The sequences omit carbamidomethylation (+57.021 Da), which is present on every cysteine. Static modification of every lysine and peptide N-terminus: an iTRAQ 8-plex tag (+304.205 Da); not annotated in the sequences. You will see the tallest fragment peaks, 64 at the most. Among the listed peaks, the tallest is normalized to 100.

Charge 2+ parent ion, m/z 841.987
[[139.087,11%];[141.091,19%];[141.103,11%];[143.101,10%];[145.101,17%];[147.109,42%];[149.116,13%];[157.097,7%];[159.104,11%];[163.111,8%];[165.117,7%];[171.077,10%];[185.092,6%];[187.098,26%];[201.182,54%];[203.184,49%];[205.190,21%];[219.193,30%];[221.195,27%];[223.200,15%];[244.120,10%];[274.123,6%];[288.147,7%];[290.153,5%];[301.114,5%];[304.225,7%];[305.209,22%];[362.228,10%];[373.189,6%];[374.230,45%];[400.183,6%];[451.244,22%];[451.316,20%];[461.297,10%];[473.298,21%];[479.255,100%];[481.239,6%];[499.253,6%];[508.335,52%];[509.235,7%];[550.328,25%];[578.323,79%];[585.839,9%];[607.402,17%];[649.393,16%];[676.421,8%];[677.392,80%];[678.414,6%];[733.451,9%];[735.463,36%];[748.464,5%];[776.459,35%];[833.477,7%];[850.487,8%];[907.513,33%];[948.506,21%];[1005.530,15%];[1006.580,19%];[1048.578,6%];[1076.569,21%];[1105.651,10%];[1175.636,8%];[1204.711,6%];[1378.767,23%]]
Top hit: CVLVGDGAVGK
Reliability: favoured
Other possibilities: CLVVGDGAVGK (outside chance)
Observed mass: 1681.959 Da
Fragment ions for the first candidate:
[[139.087,11%] = n/a;[141.091,19%] = n/a;[141.103,11%] = n/a;[143.101,10%] = n/a;[145.101,17%] = n/a;[147.109,42%] = n/a;[149.116,13%] = n/a;[157.097,7%] = n/a;[159.104,11%] = n/a;[163.111,8%] = n/a;[165.117,7%] = n/a;[171.077,10%] = n/a;[185.092,6%] = n/a;[187.098,26%] = n/a;[201.182,54%] = n/a;[203.184,49%] = n/a;[205.190,21%] = n/a;[219.193,30%] = n/a;[221.195,27%] = n/a;[223.200,15%] = n/a;[244.120,10%] = n/a;[274.123,6%] = n/a;[288.147,7%] = n/a;[290.153,5%] = n/a;[301.114,5%] = GDGA internal;[304.225,7%] = n/a;[305.209,22%] = tag ion;[362.228,10%] = n/a;[373.189,6%] = n/a;[374.230,45%] = n/a;[400.183,6%] = n/a;[451.244,22%] = n/a;[451.316,20%] = y1;[461.297,10%] = n/a;[473.298,21%] = n/a;[479.255,100%] = n/a;[481.239,6%] = n/a;[499.253,6%] = n/a;[508.335,52%] = y2;[509.235,7%] = n/a;[550.328,25%] = n/a;[578.323,79%] = n/a;[585.839,9%] = n/a;[607.402,17%] = y3;[649.393,16%] = a3;[676.421,8%] = n/a;[677.392,80%] = b3;[678.414,6%] = n/a;[733.451,9%] = n/a;[735.463,36%] = y5;[748.464,5%] = a4;[776.459,35%] = b4;[833.477,7%] = b5;[850.487,8%] = y6;[907.513,33%] = y7;[948.506,21%] = b6;[1005.530,15%] = b7;[1006.580,19%] = y8;[1048.578,6%] = n/a;[1076.569,21%] = b8;[1105.651,10%] = n/a;[1175.636,8%] = b9;[1204.711,6%] = n/a;[1378.767,23%] = n/a]

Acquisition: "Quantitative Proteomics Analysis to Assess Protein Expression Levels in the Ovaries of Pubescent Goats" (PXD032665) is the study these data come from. The biological source of the sample is Capra hircus. Ovarian proteins extracted, trypsin digested, iTRAQ labelled and pooled; Easy-nLC 1200 C18 nano-LC (60 min gradient) coupled to Orbitrap Exploris 480, nano-ESI positive, data-dependent acquisition with HCD. The protein sample was treated with trypsin for digestion.